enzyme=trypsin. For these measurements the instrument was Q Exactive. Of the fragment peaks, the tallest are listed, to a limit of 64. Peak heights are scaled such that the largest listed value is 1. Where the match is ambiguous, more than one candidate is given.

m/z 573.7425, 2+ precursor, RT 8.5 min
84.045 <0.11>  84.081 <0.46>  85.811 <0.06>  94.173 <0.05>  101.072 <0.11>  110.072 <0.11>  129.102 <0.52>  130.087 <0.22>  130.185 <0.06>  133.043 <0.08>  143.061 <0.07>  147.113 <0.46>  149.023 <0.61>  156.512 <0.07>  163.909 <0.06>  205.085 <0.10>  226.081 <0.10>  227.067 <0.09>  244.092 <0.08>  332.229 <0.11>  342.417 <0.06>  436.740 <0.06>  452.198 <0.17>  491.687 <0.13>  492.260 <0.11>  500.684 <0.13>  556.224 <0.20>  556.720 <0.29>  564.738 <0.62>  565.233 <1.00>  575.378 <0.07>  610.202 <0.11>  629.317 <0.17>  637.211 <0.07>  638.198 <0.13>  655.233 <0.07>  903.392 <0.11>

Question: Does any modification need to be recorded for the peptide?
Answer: Yes, this peptide carries carbamidomethylation on C3 and carbamidomethylation on C6.

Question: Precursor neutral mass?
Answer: It comes to 1145.470 Da, via (m/z − 1.00728) × 2.

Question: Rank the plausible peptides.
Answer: QDC(cam)NHC(cam)GKK
Probability correct: 99%
Next best: none close

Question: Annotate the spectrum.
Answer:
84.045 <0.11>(Imm-Q-NH3)  84.081 <0.46>(Imm-K-NH3)  85.811 <0.06>(none)  94.173 <0.05>(none)  101.072 <0.11>(a1+)  110.072 <0.11>(Imm-H)  129.102 <0.52>(y1-H2O+)  130.087 <0.22>(y1-NH3+)  130.185 <0.06>(none)  133.043 <0.08>(Imm-C(cam))  143.061 <0.07>(none)  147.113 <0.46>(y1+)  149.023 <0.61>(none)  156.512 <0.07>(none)  163.909 <0.06>(none)  205.085 <0.10>(none)  226.081 <0.10>(b2-H2O+)  227.067 <0.09>(b2-NH3+)  244.092 <0.08>(b2+)  332.229 <0.11>(y3+)  342.417 <0.06>(none)  436.740 <0.06>(none)  452.198 <0.17>(y7++)  491.687 <0.13>(b8-H2O++)  492.260 <0.11>(y4+)  500.684 <0.13>(b8++)  556.224 <0.20>(none)  556.720 <0.29>(none)  564.738 <0.62>(precursor-H2O++)  565.233 <1.00>(precursor-NH3++)  575.378 <0.07>(none)  610.202 <0.11>(none)  629.317 <0.17>(y5+)  637.211 <0.07>(b5-H2O+)  638.198 <0.13>(b5-NH3+)  655.233 <0.07>(b5+)  903.392 <0.11>(y7+)

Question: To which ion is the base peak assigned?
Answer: That's precursor-NH3++ at m/z 565.233, in other words the whole peptide after loss of ammonia.

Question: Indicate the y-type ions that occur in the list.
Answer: y1, y3, y4, y5 and y7.

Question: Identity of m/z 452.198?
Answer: The ion at m/z 452.198 is y7++, corresponding to the last 7 residues (CNHCGKK), charge 2+.

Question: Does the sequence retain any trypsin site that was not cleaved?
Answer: It contains 1, located after K8.